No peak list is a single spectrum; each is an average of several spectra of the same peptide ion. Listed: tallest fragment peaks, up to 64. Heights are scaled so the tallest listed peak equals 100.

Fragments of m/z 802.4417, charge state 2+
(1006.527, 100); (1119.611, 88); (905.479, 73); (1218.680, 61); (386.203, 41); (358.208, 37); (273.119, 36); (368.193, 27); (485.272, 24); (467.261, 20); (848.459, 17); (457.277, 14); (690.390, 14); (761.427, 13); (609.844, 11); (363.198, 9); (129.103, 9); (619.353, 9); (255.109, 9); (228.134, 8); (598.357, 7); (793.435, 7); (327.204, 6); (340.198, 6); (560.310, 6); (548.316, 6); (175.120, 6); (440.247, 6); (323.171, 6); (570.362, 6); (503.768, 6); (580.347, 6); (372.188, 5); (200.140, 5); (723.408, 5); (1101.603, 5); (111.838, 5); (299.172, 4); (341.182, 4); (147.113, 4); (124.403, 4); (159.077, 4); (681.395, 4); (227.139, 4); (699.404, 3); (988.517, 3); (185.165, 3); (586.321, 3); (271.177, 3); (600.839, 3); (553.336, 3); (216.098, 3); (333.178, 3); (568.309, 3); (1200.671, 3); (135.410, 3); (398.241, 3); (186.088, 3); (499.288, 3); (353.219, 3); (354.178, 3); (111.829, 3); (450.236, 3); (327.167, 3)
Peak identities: 159.077 = b2+ | 186.088 = AGG internal | 200.140 = AK internal | 216.098 = b3+ | 228.134 = GGI internal | 255.109 = b4-H2O+ | 271.177 = AAK internal | 273.119 = b4+ | 299.172 = AGGI internal | 327.204 = GGIV internal | 358.208 = a5+ | 368.193 = b5-H2O+ | 386.203 = b5+ | 457.277 = a6+ | 467.261 = b6-H2O+ | 485.272 = b6+ | 503.768 = y11++ | 548.316 = y5+ | 560.310 = y12++ | 570.362 = a7+ | 580.347 = b7-H2O+ | 598.357 = b7+ | 600.839 = y13-H2O++ | 609.844 = y13++ | 619.353 = y6+ | 681.395 = b8-H2O+ | 690.390 = y7+ | 699.404 = b8+ | 723.408 = y16++ | 761.427 = y8+ | 793.435 = prec-H2O++ | 848.459 = y9+ | 905.479 = y10+ | 988.517 = y11-H2O+ | 1006.527 = y11+ | 1101.603 = y12-H2O+ | 1119.611 = y12+ | 1200.671 = y13-H2O+ | 1218.680 = y13+
Candidate peptides:
1. SAGGIVLTGSAAAKSTRG (near certain, 99%)
PTMs: none
Backbone bonds with an ion: 12 of 17
Taxon: Escherichia coli

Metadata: The sample under study is from Escherichia coli. Fragmentation was carried out by HCD.